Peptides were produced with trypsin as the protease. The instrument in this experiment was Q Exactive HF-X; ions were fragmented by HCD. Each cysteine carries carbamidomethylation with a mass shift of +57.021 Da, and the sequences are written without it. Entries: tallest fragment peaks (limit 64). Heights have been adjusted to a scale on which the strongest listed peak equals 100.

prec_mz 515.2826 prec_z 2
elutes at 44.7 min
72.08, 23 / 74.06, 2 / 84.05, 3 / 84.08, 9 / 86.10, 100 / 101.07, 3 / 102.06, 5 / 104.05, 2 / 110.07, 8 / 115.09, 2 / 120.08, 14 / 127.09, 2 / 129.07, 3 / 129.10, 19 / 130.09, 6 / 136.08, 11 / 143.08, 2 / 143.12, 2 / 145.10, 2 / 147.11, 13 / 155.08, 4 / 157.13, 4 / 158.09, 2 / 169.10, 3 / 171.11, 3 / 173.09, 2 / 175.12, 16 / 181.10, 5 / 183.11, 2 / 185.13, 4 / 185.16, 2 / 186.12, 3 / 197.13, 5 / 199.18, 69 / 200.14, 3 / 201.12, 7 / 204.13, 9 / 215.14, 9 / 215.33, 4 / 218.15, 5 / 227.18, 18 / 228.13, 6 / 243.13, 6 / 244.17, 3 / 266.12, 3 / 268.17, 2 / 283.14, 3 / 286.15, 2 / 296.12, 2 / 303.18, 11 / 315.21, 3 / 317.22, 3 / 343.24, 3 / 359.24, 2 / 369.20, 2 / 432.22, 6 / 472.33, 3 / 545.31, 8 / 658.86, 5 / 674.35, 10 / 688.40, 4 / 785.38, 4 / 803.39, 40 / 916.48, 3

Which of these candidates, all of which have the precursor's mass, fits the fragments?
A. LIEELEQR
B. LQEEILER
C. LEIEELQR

A, namely LIEELEQR.

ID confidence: 98%
Peaks accounted for: Imm-L/I at 86.10 | a2 at 199.18 | y6 at 803.39 | b2 at 227.18 | y1 at 175.12 | y2 at 303.18 | y5 at 674.35 | int(IE-CO) at 215.14 | y4 at 545.31 | y3 at 432.22 | int(IE) at 243.13 | Imm-E at 102.06 | y6-H2O at 785.38 | Imm-E-H2O at 84.05 | y7 at 916.48 | Imm-Q at 101.07 | y2-NH3 at 286.15 | y1-NH3 at 158.09